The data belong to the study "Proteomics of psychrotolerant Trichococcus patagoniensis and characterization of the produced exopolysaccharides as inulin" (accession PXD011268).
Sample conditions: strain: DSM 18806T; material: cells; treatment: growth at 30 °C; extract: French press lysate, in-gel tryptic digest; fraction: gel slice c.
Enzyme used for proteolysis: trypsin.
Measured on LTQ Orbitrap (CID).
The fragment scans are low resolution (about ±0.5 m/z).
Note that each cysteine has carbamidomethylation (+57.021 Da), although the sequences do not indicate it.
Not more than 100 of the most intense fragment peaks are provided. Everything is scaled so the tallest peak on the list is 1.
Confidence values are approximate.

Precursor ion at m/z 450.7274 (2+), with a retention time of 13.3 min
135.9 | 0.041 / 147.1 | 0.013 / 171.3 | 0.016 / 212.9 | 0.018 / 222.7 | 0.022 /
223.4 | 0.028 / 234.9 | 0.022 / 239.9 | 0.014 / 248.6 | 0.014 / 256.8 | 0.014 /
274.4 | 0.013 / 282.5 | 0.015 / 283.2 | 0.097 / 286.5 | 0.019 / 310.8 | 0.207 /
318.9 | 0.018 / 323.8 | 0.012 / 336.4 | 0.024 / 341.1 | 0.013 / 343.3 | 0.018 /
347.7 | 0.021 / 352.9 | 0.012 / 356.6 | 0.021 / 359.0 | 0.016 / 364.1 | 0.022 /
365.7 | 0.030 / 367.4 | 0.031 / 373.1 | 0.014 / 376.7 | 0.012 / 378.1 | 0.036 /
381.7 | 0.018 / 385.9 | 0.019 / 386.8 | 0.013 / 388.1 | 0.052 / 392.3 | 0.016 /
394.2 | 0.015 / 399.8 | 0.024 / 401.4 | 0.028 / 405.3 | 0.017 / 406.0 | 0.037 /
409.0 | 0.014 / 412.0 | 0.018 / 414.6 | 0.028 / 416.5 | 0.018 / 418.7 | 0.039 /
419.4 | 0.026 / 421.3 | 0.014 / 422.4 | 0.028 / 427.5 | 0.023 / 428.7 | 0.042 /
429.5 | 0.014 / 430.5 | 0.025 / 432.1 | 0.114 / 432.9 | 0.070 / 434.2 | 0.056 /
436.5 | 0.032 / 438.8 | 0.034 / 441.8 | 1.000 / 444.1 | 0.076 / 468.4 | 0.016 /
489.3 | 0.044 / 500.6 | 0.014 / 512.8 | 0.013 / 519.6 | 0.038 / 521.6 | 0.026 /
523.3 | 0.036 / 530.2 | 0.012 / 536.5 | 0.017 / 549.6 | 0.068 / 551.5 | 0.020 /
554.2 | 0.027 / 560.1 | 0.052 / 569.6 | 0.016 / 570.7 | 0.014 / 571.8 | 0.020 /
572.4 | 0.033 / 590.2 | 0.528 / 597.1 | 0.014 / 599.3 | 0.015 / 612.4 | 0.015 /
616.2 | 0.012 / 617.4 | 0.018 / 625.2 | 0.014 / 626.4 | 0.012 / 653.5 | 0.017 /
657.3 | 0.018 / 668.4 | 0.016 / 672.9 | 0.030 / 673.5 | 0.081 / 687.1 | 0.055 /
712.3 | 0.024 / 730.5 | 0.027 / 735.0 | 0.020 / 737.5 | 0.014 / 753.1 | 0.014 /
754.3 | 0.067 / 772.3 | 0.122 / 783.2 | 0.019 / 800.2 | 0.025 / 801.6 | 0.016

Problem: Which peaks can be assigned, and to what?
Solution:
ion	m/z
a2	283.2
b2	310.8
y4	388.1
p-H2O++	441.8
y5	489.3
y6	590.2
b7	754.3

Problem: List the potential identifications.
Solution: FYTTGSPK
Certainty: secure, 98%

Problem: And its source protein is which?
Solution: Glutamate racemase (murI, A0A2T5IKJ9), residues 238 to 245.

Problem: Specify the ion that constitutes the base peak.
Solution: That peak, m/z 441.8, is p-H2O++: the whole peptide after loss of water.

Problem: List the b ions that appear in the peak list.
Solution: b2 and b7.